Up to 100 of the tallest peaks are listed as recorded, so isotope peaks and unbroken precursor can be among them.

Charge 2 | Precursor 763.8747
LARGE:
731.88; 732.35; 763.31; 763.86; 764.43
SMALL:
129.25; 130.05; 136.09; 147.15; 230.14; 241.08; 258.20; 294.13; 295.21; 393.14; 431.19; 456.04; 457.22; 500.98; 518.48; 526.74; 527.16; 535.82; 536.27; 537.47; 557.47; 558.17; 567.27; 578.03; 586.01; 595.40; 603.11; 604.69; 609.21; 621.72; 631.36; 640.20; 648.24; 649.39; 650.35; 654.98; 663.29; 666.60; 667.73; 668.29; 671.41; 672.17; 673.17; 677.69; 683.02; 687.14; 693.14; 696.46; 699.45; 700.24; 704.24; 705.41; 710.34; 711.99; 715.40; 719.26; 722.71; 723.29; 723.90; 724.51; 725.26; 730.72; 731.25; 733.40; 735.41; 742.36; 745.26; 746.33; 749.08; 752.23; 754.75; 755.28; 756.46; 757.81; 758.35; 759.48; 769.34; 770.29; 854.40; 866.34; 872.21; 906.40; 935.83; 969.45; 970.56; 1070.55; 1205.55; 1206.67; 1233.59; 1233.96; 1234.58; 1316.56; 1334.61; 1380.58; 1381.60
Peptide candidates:
#1 TRWLNSPNTYM(ox)K (0.99)
Chemical formula: C67H103N19O20S
Calculated mass: 1525.7347 Da
Mass error: +0.1 ppm
Taxon: Homo sapiens
Precursor neutral mass: 1525.735 Da
Peak assignments: 147.15: y_1; 294.13: y_2; 457.22: y_3; 558.17: y_4; 769.34: y_6; 258.20: b_2; 671.41: b_5; 758.35: b_6; 969.45: b_8; 1070.55: b_9; 1233.59: b_10; 1380.58: b_11; 130.05: y_1-NH3; 241.08: b_2-NH3; 230.14: a_2; 1205.55: a_10; 136.09: imm. Y; 759.48: b_6 M+1; 1381.60: b_11 M+1

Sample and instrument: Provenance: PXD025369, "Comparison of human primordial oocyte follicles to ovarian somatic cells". Origin (species): Homo sapiens. Conditions of this sample: clinical group: ovarian surgery patients. Proteins were digested with trypsin. Instrument: Orbitrap Eclipse, HCD. MS2 resolution: low (0.5 m/z tolerance).